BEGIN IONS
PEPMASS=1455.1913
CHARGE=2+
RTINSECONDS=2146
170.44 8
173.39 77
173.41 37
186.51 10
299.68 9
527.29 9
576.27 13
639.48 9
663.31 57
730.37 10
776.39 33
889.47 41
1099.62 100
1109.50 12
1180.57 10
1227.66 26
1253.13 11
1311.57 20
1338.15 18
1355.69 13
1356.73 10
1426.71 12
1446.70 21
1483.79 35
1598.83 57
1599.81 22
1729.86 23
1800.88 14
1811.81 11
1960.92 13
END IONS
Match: FSPTTTLSNC(cam)AMN(deam)GAQQPILLSTDQGR
Confidence in the match: 85%
Molecular formula: C121H197N35O44S2 | Monoisotopic mass: 2908.3695 Da | Bond coverage: 12 of 26 | Protein's organism: Ferrimicrobium acidiphilum | Order not fixed by the main ion series: F1-S2, P3-N9, G14-Q16, P18-I19, T23-R27
Fragment assignments: 1099.62 is y10 | 663.31 is y6 | 1598.83 is y15 | 889.47 is y8 | 1483.79 is y14 | 776.39 is y7 | 1227.66 is y11 | 1729.86 is y16 | 1446.70 is parent-NH3^2 | 1311.57 is b12 | 1338.15 is y25^2 | 1800.88 is y17 | 576.27 is y5 | 1960.92 is y18 | 1109.50 is b10 | 730.37 is b7-H2O

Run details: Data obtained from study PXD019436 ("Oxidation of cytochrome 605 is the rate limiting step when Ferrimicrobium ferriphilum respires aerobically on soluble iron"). The sample was obtained from Ferrimicrobium acidiphilum DSM 19497. Sample conditions: run type: fraction series; strain: DSM 19497; material: cells; fraction: basic reverse phase fraction 11. Proteolysis was carried out with trypsin. The mass spectrometer used was Orbitrap Fusion, with HCD as the fragmentation method.